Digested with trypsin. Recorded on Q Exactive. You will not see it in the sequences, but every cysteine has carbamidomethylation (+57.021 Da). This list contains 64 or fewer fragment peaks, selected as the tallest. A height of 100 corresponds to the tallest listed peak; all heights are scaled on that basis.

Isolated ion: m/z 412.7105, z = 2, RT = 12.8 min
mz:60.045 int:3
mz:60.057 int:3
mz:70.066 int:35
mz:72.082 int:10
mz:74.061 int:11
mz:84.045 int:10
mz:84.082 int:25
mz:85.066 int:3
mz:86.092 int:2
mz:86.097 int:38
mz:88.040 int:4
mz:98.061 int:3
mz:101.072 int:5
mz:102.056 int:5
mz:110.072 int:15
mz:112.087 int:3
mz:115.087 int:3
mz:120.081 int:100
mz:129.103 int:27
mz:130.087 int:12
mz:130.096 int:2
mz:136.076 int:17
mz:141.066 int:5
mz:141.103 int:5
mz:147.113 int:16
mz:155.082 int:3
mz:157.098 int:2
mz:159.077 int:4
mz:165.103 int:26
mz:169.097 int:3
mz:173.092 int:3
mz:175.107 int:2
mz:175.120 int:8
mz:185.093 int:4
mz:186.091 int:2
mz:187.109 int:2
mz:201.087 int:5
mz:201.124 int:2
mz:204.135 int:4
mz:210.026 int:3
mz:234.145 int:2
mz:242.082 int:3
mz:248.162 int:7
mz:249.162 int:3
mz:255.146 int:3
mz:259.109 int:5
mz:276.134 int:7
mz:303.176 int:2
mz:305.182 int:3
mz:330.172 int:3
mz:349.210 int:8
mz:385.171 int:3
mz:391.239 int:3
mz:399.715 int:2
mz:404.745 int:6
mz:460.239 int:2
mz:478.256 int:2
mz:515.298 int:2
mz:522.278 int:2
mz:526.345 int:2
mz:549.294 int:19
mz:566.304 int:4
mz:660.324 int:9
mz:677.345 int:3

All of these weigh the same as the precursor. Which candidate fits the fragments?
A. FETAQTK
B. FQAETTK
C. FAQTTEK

B.

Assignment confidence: 99%
Fragment annotation:
imm T 74.061
imm E-H2O 84.045
imm K-NH3 84.082
imm Q 101.072
imm E 102.056
imm F 120.081
y(1)-H2O+ 129.103
y(1)-NH3+ 130.087
y(1)+ 147.113
y(2)+ 248.162
b(2)-NH3+ 259.109
b(2)+ 276.134
y(6)-H2O++ 330.172
y(3)+ 349.210
y(4)-H2O+ 460.239
y(4)+ 478.256
y(5)+ 549.294
y(6)-NH3+ 660.324
y(6)+ 677.345